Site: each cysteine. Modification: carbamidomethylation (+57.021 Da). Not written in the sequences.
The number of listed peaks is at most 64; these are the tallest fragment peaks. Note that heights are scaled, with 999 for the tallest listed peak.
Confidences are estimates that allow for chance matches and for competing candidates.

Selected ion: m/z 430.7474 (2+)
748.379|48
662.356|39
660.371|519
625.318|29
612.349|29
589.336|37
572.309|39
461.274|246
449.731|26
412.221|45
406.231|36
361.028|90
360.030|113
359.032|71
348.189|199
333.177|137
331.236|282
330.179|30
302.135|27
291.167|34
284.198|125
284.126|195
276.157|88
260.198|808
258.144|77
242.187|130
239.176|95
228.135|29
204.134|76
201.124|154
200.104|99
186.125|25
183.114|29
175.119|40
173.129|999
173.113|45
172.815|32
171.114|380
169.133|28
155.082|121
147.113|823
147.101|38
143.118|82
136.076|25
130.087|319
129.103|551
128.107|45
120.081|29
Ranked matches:
1. TVAQLGSGK [0.99]
Modified residues: none
Matched intensity: 62%
Measured neutral mass: 859.480 Da
Order taken from the database: T1-V2
Marked peaks: 129.103 y1-18 | 130.087 y1-17 | 143.118 VA-28 internal | 147.113 y1 | 171.114 VA internal | 173.129 a2 | 183.114 b2-18 | 186.125 y2-18 | 200.104 AQ internal | 201.124 b2 | 204.134 y2 | 258.144 LGS internal | 291.167 y3 | 330.179 y4-18 | 348.189 y4 | 461.274 y5 | 572.309 y6-17 | 589.336 y6 | 660.371 y7

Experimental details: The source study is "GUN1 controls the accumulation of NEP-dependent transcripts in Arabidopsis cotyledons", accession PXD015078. Organism: Arabidopsis thaliana. Sample conditions: strain: Col-0; genotype: wild type; material: seedlings (cotyledons); treatment: none (no lincomycin); time: 6 days after sowing; extract: soluble protein fraction. Enzymatic digestion was performed using trypsin. Mass spectrometer used: Q Exactive.